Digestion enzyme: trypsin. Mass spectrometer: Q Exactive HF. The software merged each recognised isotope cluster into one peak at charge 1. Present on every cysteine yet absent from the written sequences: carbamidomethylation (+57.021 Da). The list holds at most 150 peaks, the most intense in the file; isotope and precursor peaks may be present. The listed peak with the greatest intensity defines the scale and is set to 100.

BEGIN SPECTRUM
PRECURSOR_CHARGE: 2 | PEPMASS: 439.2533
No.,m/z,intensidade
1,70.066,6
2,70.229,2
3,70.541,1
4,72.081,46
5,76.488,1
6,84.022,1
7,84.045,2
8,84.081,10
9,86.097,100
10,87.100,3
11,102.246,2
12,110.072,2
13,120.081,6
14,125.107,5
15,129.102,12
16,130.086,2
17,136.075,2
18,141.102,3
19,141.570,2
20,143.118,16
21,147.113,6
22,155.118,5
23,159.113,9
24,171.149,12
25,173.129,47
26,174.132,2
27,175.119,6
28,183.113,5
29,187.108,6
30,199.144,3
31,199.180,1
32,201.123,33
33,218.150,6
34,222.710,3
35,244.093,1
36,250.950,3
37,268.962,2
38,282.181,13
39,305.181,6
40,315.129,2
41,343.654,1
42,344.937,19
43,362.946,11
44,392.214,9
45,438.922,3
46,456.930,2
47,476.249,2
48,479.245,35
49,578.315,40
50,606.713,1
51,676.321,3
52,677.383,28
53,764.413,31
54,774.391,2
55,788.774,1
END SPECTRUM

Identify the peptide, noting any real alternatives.
#1 LSVVSSSAK: 99%

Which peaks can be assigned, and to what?
86.097 -> L/I immonium, 173.129 -> a2+, 72.081 -> V immonium, 578.315 -> y6+, 479.245 -> y5+, 201.123 -> b2+, 764.413 -> y8+, 677.383 -> y7+, 282.181 -> b3-H2O+, 129.102 -> y1-H2O+, 171.149 -> int(VV-CO), 84.081 -> K-NH3 immonium, 392.214 -> y4+, 159.113 -> int(SV-CO), 305.181 -> y3+, 147.113 -> y1+, 218.150 -> y2+, 187.108 -> int(SV), 183.113 -> b2-H2O+, 87.100 -> L/I immonium isotope, 199.144 -> int(VV), 174.132 -> a2+ isotope, 130.086 -> y1-NH3+

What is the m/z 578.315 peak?
m/z 578.315 corresponds to y6+, i.e. the last 6 residues (VSSSAK), charge 1+.

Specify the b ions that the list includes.
b2.